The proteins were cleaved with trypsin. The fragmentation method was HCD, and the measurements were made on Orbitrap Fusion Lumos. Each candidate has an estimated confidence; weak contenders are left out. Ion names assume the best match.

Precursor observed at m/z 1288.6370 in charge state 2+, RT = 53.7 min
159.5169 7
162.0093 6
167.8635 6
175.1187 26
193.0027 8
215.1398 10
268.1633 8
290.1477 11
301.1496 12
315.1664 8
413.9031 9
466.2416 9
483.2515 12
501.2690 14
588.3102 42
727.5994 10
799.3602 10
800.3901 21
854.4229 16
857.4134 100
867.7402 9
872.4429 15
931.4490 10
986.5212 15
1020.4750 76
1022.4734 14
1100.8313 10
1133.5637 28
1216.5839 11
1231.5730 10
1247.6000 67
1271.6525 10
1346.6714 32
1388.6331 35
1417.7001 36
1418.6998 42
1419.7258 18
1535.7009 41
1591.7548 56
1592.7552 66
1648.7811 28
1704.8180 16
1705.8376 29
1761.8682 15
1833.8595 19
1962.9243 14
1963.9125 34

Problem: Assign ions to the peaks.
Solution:
y1+ 175.12
y2+ 290.15
y5+ 588.31
y7+ 800.39
y8+ 857.41
y9+ 1020.48
y10+ 1133.56
y11+ 1247.60
y12+ 1346.67
y13+ 1417.70
y14+ 1591.75
y15+ 1704.82
y16+ 1833.86
y17+ 1962.92
b2+ 215.14
b5+ 501.27
b8+ 872.44
b3-H2O+ 268.16
b5-H2O+ 483.25
b8-H2O+ 854.42
internal TAQ 301.15
y13+ 13C 1418.70
y14+ 13C 1592.76

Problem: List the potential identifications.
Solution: ITAQSIEELC[Propionamide]AVNLYGPDAQVDR [fairly confident]

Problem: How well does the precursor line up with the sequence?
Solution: The m/z should be 1288.6367 in theory, so the error is +0.2 ppm.

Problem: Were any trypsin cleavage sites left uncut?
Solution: No site was missed.

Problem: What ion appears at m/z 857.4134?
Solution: The peak at m/z 857.4134 is y8+: the last 8 residues (GPDAQVDR), charge 1+.

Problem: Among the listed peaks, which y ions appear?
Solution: y1, y2, y5, y7, y8, y9, y10, y11, y12, y13, y14, y15, y16 and y17.